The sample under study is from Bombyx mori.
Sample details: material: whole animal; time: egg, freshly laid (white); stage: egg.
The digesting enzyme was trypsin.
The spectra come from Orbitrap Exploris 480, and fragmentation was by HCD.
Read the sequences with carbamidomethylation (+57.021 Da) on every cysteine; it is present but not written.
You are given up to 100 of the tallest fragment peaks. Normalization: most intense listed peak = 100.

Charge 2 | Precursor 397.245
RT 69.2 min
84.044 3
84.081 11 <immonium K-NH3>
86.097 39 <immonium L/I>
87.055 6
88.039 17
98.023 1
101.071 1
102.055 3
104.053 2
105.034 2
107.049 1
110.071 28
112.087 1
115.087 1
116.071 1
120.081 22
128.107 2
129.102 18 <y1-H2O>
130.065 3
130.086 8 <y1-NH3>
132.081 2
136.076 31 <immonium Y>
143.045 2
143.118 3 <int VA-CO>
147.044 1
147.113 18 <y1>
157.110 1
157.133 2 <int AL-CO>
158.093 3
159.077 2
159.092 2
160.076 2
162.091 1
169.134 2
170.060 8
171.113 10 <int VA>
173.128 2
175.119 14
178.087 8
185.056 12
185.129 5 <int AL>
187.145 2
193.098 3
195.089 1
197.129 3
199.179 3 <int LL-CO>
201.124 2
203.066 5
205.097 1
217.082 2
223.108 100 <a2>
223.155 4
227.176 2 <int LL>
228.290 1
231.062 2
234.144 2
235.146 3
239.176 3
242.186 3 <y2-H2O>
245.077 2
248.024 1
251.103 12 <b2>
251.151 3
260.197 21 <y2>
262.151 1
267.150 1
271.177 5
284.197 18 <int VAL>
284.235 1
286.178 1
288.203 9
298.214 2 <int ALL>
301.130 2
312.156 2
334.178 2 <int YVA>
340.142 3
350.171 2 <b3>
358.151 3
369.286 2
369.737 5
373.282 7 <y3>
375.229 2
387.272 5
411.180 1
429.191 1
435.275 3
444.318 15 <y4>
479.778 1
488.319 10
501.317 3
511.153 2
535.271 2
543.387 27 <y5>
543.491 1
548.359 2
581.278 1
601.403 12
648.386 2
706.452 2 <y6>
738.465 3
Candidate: SYVALLK
Chance of being right: 0.99
Modifications: none
Chemical formula: C38H64N8O10
Theoretical neutral mass: 792.4745 Da
Backbone bonds with an ion: 6 of 6
Precursor neutral mass: 792.475 Da